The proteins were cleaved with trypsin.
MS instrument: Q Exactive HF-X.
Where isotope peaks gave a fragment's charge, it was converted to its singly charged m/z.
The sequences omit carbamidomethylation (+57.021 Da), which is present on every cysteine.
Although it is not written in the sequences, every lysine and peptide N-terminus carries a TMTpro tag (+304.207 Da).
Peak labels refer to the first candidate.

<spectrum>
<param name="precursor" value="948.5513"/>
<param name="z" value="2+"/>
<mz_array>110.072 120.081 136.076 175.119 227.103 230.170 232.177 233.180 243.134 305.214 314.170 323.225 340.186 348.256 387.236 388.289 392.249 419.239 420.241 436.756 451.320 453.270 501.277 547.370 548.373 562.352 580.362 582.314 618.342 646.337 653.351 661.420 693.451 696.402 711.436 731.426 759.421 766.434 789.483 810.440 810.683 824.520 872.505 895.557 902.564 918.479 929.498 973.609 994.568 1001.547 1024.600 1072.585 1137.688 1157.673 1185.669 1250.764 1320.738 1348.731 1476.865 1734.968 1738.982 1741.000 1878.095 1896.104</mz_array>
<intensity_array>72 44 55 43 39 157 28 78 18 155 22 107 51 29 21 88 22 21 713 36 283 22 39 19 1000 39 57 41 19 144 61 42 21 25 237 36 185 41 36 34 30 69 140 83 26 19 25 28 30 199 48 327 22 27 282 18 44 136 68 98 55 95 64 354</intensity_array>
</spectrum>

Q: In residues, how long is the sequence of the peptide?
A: It has 11 residues.

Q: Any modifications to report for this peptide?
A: No.

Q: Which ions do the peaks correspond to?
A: y1 = 451.320, y2 = 548.373, y3 = 711.436, y4 = 824.520, y5 = 895.557, y6 = 1024.600, y7 = 1137.688, y8 = 1250.764, y10 = 1476.865, b1 = 420.241, b3 = 646.337, b4 = 759.421, b5 = 872.505, b6 = 1001.547, b7 = 1072.585, b8 = 1185.669, b9 = 1348.731, a1 = 392.249, a3 = 618.342, a4 = 731.426, a8 = 1157.673, a9 = 1320.738, p = 1896.104, internal PE = 227.103, internal EL = 243.134, internal LEA = 314.170, internal PEL = 340.186, internal PELL = 453.270, internal PELLE = 582.314, internal PELLEA = 653.351, imm(Y) = 136.076, cleaved tag = 305.214

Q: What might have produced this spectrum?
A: DPELLEALYPK
Assignment confidence: near certain, 99%